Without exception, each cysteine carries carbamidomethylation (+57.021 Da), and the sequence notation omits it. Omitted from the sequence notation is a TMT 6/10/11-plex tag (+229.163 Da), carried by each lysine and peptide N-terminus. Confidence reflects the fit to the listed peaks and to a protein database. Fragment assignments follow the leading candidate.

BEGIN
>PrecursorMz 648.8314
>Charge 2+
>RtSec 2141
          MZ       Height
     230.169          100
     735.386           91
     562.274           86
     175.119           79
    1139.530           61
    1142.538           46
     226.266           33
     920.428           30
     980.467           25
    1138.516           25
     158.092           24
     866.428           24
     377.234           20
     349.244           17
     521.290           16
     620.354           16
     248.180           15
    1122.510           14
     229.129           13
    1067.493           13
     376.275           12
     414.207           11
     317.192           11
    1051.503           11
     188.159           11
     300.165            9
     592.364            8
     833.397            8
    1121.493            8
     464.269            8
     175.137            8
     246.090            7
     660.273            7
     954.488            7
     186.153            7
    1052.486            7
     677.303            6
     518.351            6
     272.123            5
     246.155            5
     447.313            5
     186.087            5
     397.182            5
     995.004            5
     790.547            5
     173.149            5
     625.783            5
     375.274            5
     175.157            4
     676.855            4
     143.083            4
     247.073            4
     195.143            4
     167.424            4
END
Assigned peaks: {"y1-NH3": 158.092, "y1": 175.119, "internal NA": 186.087, "y2-NH3": 229.129, "cleaved tag": 230.169, "internal MN": 246.090, "y2": 246.155, "internal DM": 247.073, "internal GVD": 272.123, "y3-NH3": 300.165, "y3": 317.192, "a1": 349.244, "b1": 377.234, "y4-NH3": 414.207, "b2": 464.269, "b3": 521.290, "y5": 562.274, "a4": 592.364, "b4": 620.354, "y6-NH3": 660.273, "y6": 677.303, "b5": 735.386, "y8": 833.397, "b6": 866.428, "y9": 920.428, "b7": 980.467, "b8": 1051.503}
Plausible peptides:
* FSGVDMNAAR | 0.99
Share of listed intensity explained: 67%; Taxon: Homo sapiens; Residues whose order the peaks leave open: none

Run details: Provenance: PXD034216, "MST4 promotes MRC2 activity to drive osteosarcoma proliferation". Species of origin: Homo sapiens. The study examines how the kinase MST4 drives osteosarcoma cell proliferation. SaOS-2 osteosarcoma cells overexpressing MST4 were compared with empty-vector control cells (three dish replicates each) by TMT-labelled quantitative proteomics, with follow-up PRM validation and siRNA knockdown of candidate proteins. Experimental condition: strain: SaOS-2; material: osteosarcoma cells; tmt mix: MST4 overexpression and empty vector control, three replicates each. Protease for the digest: trypsin. Which instrument and fragmentation? Orbitrap Fusion and HCD.